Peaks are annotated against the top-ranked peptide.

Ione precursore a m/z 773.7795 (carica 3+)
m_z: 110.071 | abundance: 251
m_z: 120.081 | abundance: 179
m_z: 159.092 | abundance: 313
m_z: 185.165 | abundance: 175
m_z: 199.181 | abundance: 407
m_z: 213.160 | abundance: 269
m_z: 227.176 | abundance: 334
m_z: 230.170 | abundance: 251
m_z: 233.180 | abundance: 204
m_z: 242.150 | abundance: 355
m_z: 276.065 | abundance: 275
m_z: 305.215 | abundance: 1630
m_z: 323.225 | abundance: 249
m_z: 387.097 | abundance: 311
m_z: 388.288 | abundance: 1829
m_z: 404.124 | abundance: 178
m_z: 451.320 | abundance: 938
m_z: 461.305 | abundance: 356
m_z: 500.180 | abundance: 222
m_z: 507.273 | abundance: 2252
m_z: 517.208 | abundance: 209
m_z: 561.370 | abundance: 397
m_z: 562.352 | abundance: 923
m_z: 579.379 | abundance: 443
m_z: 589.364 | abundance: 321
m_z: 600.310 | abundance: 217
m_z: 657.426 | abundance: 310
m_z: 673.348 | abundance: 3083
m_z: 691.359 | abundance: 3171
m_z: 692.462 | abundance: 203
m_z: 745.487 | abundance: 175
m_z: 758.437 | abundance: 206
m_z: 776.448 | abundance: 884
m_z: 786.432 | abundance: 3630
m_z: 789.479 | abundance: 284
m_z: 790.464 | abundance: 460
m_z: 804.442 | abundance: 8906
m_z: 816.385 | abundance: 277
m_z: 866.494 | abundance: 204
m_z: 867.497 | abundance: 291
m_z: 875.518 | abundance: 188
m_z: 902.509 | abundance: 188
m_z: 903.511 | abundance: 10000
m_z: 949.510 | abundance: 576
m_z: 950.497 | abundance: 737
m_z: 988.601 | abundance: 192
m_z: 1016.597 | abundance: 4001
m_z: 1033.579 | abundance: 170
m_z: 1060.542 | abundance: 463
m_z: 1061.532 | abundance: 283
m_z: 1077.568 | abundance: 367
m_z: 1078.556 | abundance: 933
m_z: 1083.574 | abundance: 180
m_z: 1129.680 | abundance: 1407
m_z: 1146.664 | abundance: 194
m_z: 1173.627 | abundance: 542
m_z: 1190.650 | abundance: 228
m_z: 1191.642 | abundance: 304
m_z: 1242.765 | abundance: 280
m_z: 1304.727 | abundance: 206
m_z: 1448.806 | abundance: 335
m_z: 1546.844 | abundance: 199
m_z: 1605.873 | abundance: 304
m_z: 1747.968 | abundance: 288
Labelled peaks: y1 +K[+304.2071] = 451.320, y2 +Q = 579.379, y3 +I = 692.462, y4 +D[-18.0106] = 789.479, y5 +C[+57.0215] = 949.510, y6 +Q = 1077.568, y7 +L = 1190.650, b2 +[+304.2071]-SD = 507.273, b4 +PS = 691.359, b5 +I = 804.442, b6 +V = 903.511, b7 +L = 1016.597, b8 +L = 1129.680, b9 +L = 1242.765, y2-H2O = 561.370, y2-NH3 = 562.352, y6-NH3 = 1060.542, y7-NH3 = 1173.627, b4-H2O = 673.348, b5-H2O = 786.432, a5 = 776.448, a6 = 875.518, a7 = 988.601, int IV-CO = 185.165, int LL-CO = 199.181, int IV = 213.160, int LL = 227.176, int LQ = 242.150, whole tag = 305.215
Proposed sequence: [+304.2071]-SDPSIVLLLQC[+57.0215]D[-18.0106]IQK[+304.2071]
Confidence in the match: 90%
Calculated mass: 2318.3165 Da
Precursor error: +0.1 ppm
Share of listed intensity explained: 80%
Bonds covered: 12 of 14
Protein match: Visinin-like protein 1 (Vsnl1, P62762)
Residues: 177-191
Species: Rattus norvegicus
Precursor neutral mass: 2318.317 Da
Order taken from the database: S1-D2, P3-S4

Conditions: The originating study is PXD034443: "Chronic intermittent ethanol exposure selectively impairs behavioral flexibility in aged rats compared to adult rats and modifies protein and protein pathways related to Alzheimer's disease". The biological source of the sample is Rattus norvegicus. Experimental condition: material: hippocampus; time: aged (70 weeks old at start); tmt mix: ethanol gavage and water gavage rats; fraction: 7. For digestion, trypsin was used. The mass spectrometer used for acquisition was Q Exactive HF.